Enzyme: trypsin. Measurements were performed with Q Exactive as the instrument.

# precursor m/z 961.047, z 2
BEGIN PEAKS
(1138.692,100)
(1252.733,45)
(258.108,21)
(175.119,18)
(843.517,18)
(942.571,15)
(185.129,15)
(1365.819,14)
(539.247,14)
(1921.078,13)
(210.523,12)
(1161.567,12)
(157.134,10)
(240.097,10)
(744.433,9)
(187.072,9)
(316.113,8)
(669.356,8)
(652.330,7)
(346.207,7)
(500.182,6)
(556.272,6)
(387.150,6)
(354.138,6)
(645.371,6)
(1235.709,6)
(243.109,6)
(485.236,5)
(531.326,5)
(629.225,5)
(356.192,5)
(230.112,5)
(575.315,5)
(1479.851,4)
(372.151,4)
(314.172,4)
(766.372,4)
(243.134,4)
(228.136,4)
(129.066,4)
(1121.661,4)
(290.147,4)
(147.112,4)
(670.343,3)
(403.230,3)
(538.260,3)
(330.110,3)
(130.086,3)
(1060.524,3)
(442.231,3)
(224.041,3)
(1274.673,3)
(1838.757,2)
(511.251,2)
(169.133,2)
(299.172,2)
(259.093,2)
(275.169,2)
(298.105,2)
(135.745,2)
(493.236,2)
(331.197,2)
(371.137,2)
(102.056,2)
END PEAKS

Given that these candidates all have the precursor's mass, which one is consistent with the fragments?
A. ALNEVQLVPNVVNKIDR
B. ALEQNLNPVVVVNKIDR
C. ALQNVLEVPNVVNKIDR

B, ALEQNLNPVVVVNKIDR. b and y ions matched: 9 for A, 17 for B and 8 for C.

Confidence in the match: firm, 99%
Annotated peaks: 1138.692 [y10]; 1252.733 [y11]; 258.108 [int(EQ)]; 175.119 [y1]; 843.517 [y7]; 942.571 [y8]; 185.129 [b2]; 1365.819 [y12]; 539.247 [b5-17]; 1921.078 [precursor]; 157.134 [a2]; 240.097 [int(EQ-18)]; 744.433 [y6]; 669.356 [b6]; 652.330 [b6-17]; 556.272 [b5]; 354.138 [int(EQN-18)]; 645.371 [y5]; 1235.709 [y11-17]; 243.109 [int(QN)]; 485.236 [int(LEQN)]; 531.326 [y4]; 356.192 [int(QNL)]; 230.112 [int(EQ-28)]; 1479.851 [y13]; 372.151 [int(EQN)]; 314.172 [b3]; 766.372 [b7-17]; 243.134 [int(LE)]; 228.136 [int(NL)]; 1121.661 [y10-17]; 290.147 [y2]; 403.230 [y3]; 538.260 [b5-18]; 442.231 [b4]; 102.056 [E immonium]